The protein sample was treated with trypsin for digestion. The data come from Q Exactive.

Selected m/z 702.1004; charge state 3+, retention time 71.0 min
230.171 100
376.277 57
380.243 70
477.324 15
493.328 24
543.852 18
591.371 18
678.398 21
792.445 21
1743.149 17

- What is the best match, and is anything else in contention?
  [TMT6plex]-K[TMT6plex]GDILTLLNSTNK[TMT6plex]
Probability: 98%

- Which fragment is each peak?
  230.171 = whole tag, 376.277 = y(1), 380.243 = b(3)++, 493.328 = b(5)++, 543.852 = b(6)++, 591.371 = y(3), 678.398 = y(4), 792.445 = y(5)

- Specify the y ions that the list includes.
  y1, y3, y4 and y5.

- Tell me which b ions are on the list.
  b3, b5 and b6.

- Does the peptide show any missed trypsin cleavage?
  1 missed: after K1.